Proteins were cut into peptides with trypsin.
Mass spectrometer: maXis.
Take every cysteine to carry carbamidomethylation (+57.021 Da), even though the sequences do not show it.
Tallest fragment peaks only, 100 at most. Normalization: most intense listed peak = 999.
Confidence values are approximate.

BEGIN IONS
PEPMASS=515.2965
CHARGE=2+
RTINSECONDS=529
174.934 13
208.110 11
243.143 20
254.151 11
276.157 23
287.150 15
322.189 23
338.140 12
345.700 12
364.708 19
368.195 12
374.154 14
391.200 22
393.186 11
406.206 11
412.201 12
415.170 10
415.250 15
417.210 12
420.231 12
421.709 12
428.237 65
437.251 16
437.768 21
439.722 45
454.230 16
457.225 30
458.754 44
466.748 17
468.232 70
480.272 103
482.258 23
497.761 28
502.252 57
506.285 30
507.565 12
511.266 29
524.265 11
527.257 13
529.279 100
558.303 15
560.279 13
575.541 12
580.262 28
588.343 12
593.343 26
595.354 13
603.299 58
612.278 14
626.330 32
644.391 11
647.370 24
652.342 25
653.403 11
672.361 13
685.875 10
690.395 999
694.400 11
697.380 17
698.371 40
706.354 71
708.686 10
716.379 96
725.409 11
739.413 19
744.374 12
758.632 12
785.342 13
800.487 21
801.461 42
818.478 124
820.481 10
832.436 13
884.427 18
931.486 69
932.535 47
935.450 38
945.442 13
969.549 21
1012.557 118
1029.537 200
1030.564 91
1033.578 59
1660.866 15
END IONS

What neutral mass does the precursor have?
1028.578 Da, the result of (m/z minus 1.00728) times 2.

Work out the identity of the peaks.
y6 at 690.395, y7 at 818.478, b8 2+ at 428.237, y8 at 932.535, y7-NH3 at 801.461, precursor-H2O 2+ at 506.285, b6 at 593.343, b3-H2O at 322.189, b4 at 437.251, b4-NH3 at 420.231, y6 2+ at 345.700, int(PGV) at 254.151

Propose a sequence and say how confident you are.
PNKPGVYVR
Conf.: 0.99
Close rivals: none